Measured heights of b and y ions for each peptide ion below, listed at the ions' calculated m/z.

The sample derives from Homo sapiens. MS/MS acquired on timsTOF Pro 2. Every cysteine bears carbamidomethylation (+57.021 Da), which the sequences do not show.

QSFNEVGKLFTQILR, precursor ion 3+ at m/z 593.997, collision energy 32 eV
• 288.203:198 (y2)
• 363.166:213 (b3)
• 401.287:309 (y3)
• 529.346:338 (y4)
• 538.335:705 (y9++)
• 587.869:154 (y10++)
• 630.393:999 (y5)
• 652.390:206 (y11++)
• 709.412:470 (y12++)
• 777.462:646 (y6)
• 826.462:103 (y14++)
• 890.546:176 (y7)
• 1018.641:162 (y8)
• 1075.662:73 (y9)

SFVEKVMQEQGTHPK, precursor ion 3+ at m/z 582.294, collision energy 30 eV
• 235.108:272 (b2)
• 334.180:882 (y6++)
• 381.224:350 (y3)
• 411.215:558 (b7++)
• 539.294:272 (y5)
• 632.306:597 (b11++)
• 641.832:700 (y11++)
• 667.352:402 (y6)
• 690.382:311 (b6)
• 706.354:688 (y12++)
• 755.888:999 (y13++)
• 796.395:714 (y7)
• 924.453:298 (y8)
• 1055.494:558 (y9)
• 1154.562:571 (y10)

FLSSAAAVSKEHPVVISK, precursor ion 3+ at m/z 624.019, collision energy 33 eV
• 261.160:468 (b2)
• 347.229:999 (y3)
• 348.192:734 (b3)
• 446.297:812 (y4)
• 454.764:172 (y8++)
• 518.811:749 (y9++)
• 545.366:156 (y5)
• 562.327:718 (y10++)
• 614.820:187 (b12++)
• 642.419:968 (y6)
• 647.380:687 (y12++)
• 648.335:156 (b7)
• 663.346:406 (b13++)
• 682.898:390 (y13++)
• 718.417:983 (y14++)
• 761.933:437 (y15++)
• 779.477:343 (y7)
• 805.449:390 (y16++)
• 908.520:156 (y8)
• 1036.615:780 (y9)
• 1123.647:203 (y10)
• 1222.715:156 (y11)
• 1293.753:421 (y12)
• 1435.827:265 (y14)

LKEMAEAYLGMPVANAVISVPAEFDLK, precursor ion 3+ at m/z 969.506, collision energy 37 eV
• 260.197:735 (y2)
• 375.224:191 (y3)
• 410.216:617 (y7++)
• 459.750:397 (y8++)
• 522.292:147 (y4)
• 559.808:382 (y10++)
• 651.335:338 (y5)
• 773.386:323 (b7)
• 819.425:338 (y7)
• 835.462:793 (y16++)
• 845.421:397 (b16++)
• 918.493:323 (y8)
• 929.493:147 (y18++)
• 936.450:176 (b8)
• 951.497:309 (b18++)
• 986.035:588 (y19++)
• 995.013:999 (b19++)
• 1005.525:955 (y9)
• 1049.534:176 (b9)
• 1118.609:955 (y10)
• 1217.678:529 (y11)
• 1237.596:147 (b11)
• 1402.758:338 (y13)
• 1504.754:162 (b14)
• 1618.797:176 (b15)

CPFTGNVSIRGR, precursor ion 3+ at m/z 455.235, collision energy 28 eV
• 232.140:172 (y2)
• 344.217:214 (y6++)
• 405.159:32 (b3)
• 429.749:221 (y8++)
• 480.273:460 (y9++)
• 501.326:156 (y4)
• 553.807:999 (y10++)
• 588.358:260 (y5)
• 602.333:169 (y11++)
• 858.490:32 (y8)

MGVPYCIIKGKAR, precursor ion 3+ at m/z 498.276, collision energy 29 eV
• 288.138:134 (b3)
• 431.272:755 (y4)
• 473.287:430 (y8++)
• 554.818:145 (y9++)
• 559.367:343 (y5)
• 603.345:470 (y10++)
• 672.452:999 (y6)
• 681.390:134 (y12++)
• 785.536:569 (y7)
• 821.368:163 (b7)
• 945.566:505 (y8)
• 1205.682:134 (y10)

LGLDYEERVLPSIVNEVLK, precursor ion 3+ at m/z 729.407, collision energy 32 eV
• 284.197:289 (b3)
• 359.265:392 (y3)
• 399.224:340 (b4)
• 488.740:725 (b8++)
• 499.798:999 (y9++)
• 538.275:621 (b9++)
• 556.340:74 (y10++)
• 562.287:244 (b5)
• 594.817:81 (b10++)
• 602.351:178 (y5)
• 643.343:370 (b11++)
• 686.859:244 (b12++)
• 691.330:303 (b6)
• 701.419:303 (y6)
• 748.446:710 (y13++)
• 812.967:370 (y14++)
• 814.503:222 (y7)
• 894.499:163 (y15++)
• 901.535:74 (y8)
• 952.012:370 (y16++)
• 976.473:192 (b8)
• 998.588:392 (y9)
• 1008.554:74 (y17++)
• 1037.065:496 (y18++)
• 1075.542:577 (b9)
• 1111.672:155 (y10)
• 1188.626:148 (b10)
• 1485.795:74 (b13)

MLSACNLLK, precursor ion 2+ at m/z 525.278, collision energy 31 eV
• 260.197:999 (y2)
• 373.281:354 (y3)
• 487.324:774 (y4)
• 647.354:354 (y5)
• 718.392:870 (y6)
• 805.424:193 (y7)
• 918.508:370 (y8)

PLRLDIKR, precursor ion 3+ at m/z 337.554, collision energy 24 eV
• 303.214:999 (y2)
• 367.245:164 (b3)
• 400.759:852 (y6++)
• 416.298:360 (y3)
• 457.301:819 (y7++)
• 531.325:180 (y4)
• 595.356:688 (b5)
• 644.409:852 (y5)

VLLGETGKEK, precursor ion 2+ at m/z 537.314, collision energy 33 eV
• 276.155:136 (y2)
• 404.250:341 (y3)
• 461.272:540 (y4)
• 512.308:161 (b5)
• 562.320:664 (y5)
• 691.362:99 (y6)
• 748.384:999 (y7)
• 798.472:248 (b8)
• 861.468:726 (y8)
• 974.552:149 (y9)